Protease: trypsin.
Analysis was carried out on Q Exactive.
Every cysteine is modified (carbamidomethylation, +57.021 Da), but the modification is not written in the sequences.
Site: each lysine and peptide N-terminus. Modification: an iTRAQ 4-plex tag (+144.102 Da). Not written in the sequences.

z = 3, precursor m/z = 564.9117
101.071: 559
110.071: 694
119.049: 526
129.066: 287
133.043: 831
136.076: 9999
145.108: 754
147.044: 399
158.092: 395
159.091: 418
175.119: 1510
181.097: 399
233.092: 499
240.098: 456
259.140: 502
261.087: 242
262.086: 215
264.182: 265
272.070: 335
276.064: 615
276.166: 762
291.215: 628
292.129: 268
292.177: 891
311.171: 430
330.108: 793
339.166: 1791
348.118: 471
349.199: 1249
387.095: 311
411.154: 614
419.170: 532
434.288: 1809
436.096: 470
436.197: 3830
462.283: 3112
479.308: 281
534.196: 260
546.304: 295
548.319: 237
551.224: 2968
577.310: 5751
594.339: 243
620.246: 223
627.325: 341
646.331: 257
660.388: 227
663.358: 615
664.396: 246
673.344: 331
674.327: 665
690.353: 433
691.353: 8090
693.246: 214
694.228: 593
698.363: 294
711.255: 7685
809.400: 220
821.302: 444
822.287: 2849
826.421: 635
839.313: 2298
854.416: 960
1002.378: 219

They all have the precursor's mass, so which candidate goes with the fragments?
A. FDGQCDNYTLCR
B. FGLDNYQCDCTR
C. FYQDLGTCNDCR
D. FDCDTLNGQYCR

FGLDNYQCDCTR, choice B. Matched b and y ion counts: 3 for A, 13 for B, 2 for C and 2 for D.

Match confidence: 99%
Labelled peaks:
  101.071 imm(Q)
  133.043 imm(C(cam))
  136.076 imm(Y)
  145.108 whole tag
  158.092 y1-NH3
  175.119 y1
  259.140 y2-NH3
  262.086 internal-CT
  264.182 a1
  276.064 internal-CD
  276.166 y2
  292.129 internal-YQ
  292.177 b1
  349.199 b2
  411.154 y6-H2O^2
  419.170 y3-NH3
  434.288 a3
  436.096 internal-CDC
  436.197 y3
  462.283 b3
  534.196 y4-NH3
  551.224 y4
  577.310 b4
  663.358 a5
  673.344 b5-H2O
  674.327 b5-NH3
  691.353 b5
  693.246 y5-H2O
  694.228 y5-NH3
  711.255 y5
  821.302 y6-H2O
  822.287 y6-NH3
  826.421 a6
  839.313 y6
  854.416 b6
  1002.378 y7